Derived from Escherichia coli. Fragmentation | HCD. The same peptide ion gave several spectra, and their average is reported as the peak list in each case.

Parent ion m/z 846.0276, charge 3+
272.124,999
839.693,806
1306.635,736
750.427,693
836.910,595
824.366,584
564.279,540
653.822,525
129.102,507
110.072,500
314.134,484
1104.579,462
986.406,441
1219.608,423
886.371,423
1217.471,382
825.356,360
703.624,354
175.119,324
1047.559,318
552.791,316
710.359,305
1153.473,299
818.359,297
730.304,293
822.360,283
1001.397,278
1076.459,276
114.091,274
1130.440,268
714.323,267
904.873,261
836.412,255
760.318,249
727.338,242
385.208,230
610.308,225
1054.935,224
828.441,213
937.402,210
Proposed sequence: [Carbamyl]-VDGLHYFSDNKSEDGDQTYM[Oxidation]R, 99%
Modified residues: carbamylation on the N-terminus and oxidation on M20
Formula: C106H154N30O41S
Calculated mass: 2535.0608 Da
Bonds covered: 11 of 20
Order taken from the database: V1-D2, G3-L4, F7-D9, N10-K11, G15-D16, Q17-M20
Ion assignments: 175.119 y1, 714.323 y5, 886.371 y7, 1001.397 y8, 1130.440 y9, 1217.471 y10, 730.304 y12++, 904.873 y15++, 986.406 y16++, 1054.935 y17++, 760.318 y19+++, 937.402 y8-CH4SO, 1153.473 y10-CH4SO, 110.072 imm(H)